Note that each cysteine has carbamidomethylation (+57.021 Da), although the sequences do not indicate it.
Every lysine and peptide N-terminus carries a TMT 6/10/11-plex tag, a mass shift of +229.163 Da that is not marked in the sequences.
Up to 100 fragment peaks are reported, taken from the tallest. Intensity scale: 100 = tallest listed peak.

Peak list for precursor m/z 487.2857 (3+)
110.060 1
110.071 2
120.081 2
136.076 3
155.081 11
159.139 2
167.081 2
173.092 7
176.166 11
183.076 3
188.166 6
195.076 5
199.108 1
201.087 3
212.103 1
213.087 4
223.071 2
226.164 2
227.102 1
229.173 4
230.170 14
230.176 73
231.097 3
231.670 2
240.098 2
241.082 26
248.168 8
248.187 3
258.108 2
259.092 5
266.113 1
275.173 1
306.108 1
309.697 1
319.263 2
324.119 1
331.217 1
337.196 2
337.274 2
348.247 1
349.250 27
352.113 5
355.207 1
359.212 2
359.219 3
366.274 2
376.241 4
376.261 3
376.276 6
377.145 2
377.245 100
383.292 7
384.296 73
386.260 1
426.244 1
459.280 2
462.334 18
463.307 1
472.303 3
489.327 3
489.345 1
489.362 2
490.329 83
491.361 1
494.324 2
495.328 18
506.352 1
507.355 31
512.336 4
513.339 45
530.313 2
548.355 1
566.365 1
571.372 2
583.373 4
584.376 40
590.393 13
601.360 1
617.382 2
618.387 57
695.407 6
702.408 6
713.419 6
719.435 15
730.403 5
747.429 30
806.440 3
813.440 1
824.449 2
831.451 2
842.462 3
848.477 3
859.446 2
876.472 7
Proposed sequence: FLQHSNQK
Certainty: high, 85%
PTMs: only the fixed ones; Elemental formula: C60[13C]8H108N16[15N]2O17; Bonds covered: 5 of 7; Taxon: Homo sapiens; Observed mass: 1458.835 Da; Order not fixed by the main ion series: H4-S5, N6-Q7
Matched peaks:
* 110.07 = imm H
* 120.08 = imm F
* 309.70 = y3++
* 349.25 = a1
* 376.28 = y1
* 377.25 = b1
* 462.33 = a2
* 472.30 = b2-H2O
* 490.33 = b2
* 590.39 = a3
* 601.36 = b3-NH3
* 618.39 = b3
* 824.45 = b5-H2O
* 842.46 = b5

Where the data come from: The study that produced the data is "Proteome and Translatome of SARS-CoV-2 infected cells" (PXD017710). Biological source: Homo sapiens. Recorded for this sample: run type: fraction series; material: cells; fraction: 3. The peptides result from digestion with trypsin. MS2 spectra: HCD, acquired on Q Exactive HF.